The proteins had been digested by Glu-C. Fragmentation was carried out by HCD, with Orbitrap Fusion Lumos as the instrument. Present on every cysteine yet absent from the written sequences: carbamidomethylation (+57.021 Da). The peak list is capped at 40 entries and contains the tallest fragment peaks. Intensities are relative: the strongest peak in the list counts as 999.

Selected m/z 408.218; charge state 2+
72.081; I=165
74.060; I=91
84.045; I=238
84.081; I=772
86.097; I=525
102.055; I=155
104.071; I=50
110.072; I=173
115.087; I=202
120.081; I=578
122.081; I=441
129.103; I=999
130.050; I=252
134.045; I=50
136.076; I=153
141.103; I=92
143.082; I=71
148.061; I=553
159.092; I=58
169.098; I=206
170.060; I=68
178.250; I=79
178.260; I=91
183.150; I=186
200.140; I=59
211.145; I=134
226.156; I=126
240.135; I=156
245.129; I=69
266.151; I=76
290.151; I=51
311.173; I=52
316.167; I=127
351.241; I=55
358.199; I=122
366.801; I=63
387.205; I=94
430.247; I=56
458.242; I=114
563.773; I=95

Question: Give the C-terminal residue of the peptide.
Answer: E (glutamate).

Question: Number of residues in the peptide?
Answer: The peptide is 8 residues long.

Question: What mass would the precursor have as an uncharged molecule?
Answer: 814.421 Da [(m/z − 1.00728) × 2].

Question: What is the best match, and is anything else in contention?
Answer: {"AAFPAPIE": "98%"}

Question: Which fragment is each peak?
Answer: 148.061 y1 | 358.199 y3 | 143.082 b2 | 290.151 b3 | 387.205 b4 | 458.242 b5 | 130.050 y1-H2O | 115.087 a2 | 430.247 a5 | 266.151 internal PAP | 316.167 internal AFP | 84.045 imm(E-H2O) | 86.097 imm(L/I) | 102.055 imm(E) | 120.081 imm(F)

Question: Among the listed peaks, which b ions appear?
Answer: b2, b3, b4 and b5.

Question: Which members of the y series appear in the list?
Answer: y1 and y3.